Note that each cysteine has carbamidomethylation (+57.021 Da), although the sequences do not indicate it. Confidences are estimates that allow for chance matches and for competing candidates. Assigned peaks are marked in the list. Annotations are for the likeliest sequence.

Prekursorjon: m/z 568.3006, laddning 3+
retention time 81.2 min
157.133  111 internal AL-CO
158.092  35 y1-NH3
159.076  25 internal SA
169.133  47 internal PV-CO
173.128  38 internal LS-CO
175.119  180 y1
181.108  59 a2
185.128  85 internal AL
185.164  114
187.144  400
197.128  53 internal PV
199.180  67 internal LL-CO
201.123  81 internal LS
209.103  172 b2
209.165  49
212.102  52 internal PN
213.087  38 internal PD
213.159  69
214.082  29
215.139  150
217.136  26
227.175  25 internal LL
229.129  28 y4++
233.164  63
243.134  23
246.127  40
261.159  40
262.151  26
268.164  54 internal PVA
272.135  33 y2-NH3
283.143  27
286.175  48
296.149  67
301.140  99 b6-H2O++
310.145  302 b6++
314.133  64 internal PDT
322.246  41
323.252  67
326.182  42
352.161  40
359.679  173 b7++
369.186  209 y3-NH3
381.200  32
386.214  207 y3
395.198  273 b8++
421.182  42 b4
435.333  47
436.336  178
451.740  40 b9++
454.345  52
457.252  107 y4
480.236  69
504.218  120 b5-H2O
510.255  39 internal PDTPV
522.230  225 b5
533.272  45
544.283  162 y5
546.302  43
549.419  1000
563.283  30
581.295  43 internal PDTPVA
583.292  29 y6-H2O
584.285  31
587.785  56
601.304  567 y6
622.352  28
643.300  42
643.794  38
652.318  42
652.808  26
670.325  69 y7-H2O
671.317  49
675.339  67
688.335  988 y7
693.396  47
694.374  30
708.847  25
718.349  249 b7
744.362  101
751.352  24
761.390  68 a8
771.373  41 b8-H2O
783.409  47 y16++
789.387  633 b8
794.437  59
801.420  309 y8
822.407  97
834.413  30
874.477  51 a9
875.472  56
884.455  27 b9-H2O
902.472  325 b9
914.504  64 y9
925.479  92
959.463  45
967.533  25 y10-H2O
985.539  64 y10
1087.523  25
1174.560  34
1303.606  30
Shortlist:
#1 HAPDTPVALLSGSAPNR	firm
PTMs: none
Mass error: +0.1 ppm
Explained intensity: 64%
Bonds covered: 14 of 16

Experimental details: Species listed for the study: Alteromonas macleodii and Ruegeria pomeroyi DSS-3. Sample conditions: strain: DSS-3; material: cells; medium: acetate. Proteins were subjected to digestion with trypsin. Mass spectrometer used: Orbitrap Fusion.